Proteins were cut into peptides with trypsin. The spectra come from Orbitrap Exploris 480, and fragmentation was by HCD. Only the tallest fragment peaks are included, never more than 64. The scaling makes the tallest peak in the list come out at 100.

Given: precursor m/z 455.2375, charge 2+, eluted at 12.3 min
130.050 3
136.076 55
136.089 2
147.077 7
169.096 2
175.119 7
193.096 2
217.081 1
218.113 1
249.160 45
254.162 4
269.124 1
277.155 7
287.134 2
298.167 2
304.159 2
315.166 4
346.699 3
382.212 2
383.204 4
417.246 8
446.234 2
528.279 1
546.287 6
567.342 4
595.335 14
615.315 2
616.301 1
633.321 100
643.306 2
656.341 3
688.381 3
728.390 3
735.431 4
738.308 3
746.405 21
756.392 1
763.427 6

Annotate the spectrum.
136.08 [immonium Y], 175.12 [y1], 217.08 [internal-SE], 249.16 [a2], 277.16 [b2], 287.13 [y2-NH3], 304.16 [y2], 417.25 [y3], 446.23 [parent-H2O++], 528.28 [y4-H2O], 546.29 [y4], 615.32 [y5-H2O], 633.32 [y5], 728.39 [y6-H2O], 746.41 [y6]

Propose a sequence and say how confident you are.
YLSEIER [99%]

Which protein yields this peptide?
Helix-turn-helix (SAMN02745218_01295, A0A1M4YA42, Desulfofundulus australicus), residues 32 to 38 (other genes whose proteins hold it: 2).

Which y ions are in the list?
y1, y2, y3, y4, y5 and y6.

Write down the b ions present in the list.
b2.

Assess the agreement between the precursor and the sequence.
By calculation the m/z is 455.2374, which means an error of +0.1 ppm.